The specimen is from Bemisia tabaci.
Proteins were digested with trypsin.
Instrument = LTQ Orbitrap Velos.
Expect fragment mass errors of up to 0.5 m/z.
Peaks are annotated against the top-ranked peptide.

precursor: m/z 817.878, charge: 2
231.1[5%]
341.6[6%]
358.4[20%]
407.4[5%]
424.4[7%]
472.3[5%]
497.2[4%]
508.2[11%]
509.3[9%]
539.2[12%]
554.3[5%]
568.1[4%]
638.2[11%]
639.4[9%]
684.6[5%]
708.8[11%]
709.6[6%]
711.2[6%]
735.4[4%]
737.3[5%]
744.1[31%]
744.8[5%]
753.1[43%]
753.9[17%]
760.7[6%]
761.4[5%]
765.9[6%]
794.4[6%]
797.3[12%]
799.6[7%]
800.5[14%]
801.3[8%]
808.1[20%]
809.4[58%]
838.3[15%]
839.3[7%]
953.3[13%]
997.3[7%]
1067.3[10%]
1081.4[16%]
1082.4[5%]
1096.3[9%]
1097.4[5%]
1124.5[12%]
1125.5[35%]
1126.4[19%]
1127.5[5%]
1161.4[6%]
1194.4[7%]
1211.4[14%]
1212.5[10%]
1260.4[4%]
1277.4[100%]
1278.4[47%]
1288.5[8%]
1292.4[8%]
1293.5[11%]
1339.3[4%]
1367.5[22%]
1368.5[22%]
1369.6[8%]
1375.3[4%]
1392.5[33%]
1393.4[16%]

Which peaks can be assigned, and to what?
| m/z | ion |
|---|---|
| 539.2 | y4 |
| 638.2 | y5 +V |
| 737.3 | y6 +V |
| 838.3 | y7 +T |
| 953.3 | y8 +D |
| 1067.3 | y9 +N |
| 1277.4 | y11 +PL |
| 1392.5 | y12 +D |
| 760.7 | y13++ +K |
| 568.1 | b5 |
| 797.3 | b7 +ND |
| 1211.4 | b11 |
| 744.8 | b13++ +QC(mmts) |
| 1260.4 | y11-NH3 |
| 1194.4 | b11-NH3 |
| 839.3 | y7 13C |
| 1212.5 | b11 13C |
| 1278.4 | y11 13C |
| 1393.4 | y12 13C |

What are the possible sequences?
  NKDPLNDTVVDQC(mmts)K (confidence 99%)

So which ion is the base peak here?
At m/z 1277.4: y11, corresponding to the last 11 residues (PLNDTVVDQCK), charge 1+.

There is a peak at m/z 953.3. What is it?
m/z 953.3 is due to y8, that is, the last 8 residues (DTVVDQCK), charge 1+.

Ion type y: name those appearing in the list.
y4, y5, y6, y7, y8, y9, y11, y12 and y13.